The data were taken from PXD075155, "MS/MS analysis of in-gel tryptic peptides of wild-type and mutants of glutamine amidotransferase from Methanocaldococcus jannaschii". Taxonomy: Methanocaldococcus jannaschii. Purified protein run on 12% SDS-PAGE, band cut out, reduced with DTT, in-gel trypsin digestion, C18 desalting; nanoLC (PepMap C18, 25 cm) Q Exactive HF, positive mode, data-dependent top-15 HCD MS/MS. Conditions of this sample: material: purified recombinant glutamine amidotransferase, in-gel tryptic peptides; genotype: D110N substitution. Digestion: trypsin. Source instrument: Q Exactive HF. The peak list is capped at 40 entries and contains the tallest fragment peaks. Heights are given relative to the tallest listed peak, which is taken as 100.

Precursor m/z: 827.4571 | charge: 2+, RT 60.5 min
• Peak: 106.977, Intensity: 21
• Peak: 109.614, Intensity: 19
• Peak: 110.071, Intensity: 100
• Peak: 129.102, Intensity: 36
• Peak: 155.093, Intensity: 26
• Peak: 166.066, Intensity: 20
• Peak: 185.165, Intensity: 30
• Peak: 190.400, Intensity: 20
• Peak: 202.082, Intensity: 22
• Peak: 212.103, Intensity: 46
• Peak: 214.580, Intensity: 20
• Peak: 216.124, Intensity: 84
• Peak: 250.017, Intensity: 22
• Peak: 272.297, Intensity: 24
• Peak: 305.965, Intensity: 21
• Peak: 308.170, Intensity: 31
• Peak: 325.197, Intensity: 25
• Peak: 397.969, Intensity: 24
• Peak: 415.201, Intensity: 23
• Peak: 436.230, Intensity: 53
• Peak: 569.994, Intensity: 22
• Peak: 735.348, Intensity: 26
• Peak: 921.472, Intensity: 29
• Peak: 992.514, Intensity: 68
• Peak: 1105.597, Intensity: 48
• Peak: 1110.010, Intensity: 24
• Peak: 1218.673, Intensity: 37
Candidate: LGHQLIALAYGGEVGR
How sure: very likely
PTMs: none | Calculated monoisotopic mass: 1652.8998 Da | Matched intensity: 40% | Bonds covered: 5 of 15 | Protein match: GMP synthase [glutamine-hydrolyzing] subunit A (guaAA, Q58970) | Species: Methanocaldococcus jannaschii | Precursor neutral mass: 1652.900 Da | Cleavage: one end was not made by the enzyme | Order not fixed by the main ion series: L1-H3, L8-R16
What each peak is: 921.47 is y9+, 992.51 is y10+ +A, 1105.60 is y11+ +I, 1218.67 is y12+ +L, 308.17 is b3+ +LGH, 436.23 is b4+ +Q, 110.07 is immonium H